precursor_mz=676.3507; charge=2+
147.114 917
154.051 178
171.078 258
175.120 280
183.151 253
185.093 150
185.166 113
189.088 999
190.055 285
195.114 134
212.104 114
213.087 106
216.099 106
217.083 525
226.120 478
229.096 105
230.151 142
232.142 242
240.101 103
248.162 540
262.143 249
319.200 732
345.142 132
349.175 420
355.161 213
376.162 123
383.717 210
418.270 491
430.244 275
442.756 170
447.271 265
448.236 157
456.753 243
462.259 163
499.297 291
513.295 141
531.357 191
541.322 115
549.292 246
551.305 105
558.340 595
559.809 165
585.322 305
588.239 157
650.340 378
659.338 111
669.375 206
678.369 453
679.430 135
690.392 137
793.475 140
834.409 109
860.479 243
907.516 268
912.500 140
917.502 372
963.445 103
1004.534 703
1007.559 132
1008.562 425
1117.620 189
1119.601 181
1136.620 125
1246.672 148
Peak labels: 147.11 = y1 +K, 248.16 = y2 +T, 319.20 = y3 +A, 418.27 = y4 +V, 531.36 = y5 +I, 1007.56 = y9, 217.08 = b2 +SE, 345.14 = b3 +Q, 230.15 = y2-H2O, 189.09 = a2, 376.16 = internal-NNF
ID: SEQTNNFIVATK - confident
Mods: none
Theoretical neutral mass: 1350.6779 Da
Error: +6.6 ppm
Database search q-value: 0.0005
Protein: Stathmin (692907, A0A8R2C7C4)
Protein positions: 131-142
Observed mass: 1350.687 Da
Order not shown by the fragments: S1-E2, T4-F7

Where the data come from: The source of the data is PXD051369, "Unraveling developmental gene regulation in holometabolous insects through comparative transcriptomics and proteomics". The sample under study is from Bombyx mori. Sample conditions: material: whole animal; time: egg, freshly laid (white); stage: egg. Proteins were subjected to digestion with trypsin. The instrument was Orbitrap Exploris 480, and the fragmentation method was HCD.